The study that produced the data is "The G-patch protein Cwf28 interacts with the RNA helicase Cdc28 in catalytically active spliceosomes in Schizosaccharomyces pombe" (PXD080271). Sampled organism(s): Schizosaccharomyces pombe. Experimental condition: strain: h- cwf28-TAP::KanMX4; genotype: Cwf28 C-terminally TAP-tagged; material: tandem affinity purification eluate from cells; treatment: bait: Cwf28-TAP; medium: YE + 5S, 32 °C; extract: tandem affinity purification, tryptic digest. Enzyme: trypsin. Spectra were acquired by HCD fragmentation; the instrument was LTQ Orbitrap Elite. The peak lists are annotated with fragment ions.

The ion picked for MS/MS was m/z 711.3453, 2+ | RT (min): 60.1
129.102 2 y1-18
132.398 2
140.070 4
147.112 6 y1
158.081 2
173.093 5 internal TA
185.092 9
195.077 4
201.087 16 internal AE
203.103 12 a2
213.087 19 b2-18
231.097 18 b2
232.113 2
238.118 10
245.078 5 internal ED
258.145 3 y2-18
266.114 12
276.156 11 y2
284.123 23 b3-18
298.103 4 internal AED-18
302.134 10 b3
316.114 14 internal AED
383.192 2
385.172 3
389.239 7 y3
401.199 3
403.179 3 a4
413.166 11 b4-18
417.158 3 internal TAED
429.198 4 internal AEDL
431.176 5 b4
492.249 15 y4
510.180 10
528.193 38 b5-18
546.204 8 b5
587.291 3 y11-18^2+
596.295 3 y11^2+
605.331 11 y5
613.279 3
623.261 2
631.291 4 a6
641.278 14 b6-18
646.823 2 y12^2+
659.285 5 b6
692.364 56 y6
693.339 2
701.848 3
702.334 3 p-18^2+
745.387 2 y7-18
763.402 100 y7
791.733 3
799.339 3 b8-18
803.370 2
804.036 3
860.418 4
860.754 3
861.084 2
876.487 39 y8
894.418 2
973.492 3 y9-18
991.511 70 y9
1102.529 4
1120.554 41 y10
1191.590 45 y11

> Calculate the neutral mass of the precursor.
With 1.00728 as the proton mass, (m/z − 1.00728) × 2 = 1420.676 Da.

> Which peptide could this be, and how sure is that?
- ETAEDLASLCIEK - confident

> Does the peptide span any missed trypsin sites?
Zero missed sites.

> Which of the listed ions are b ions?
b2, b3, b4, b5 and b6.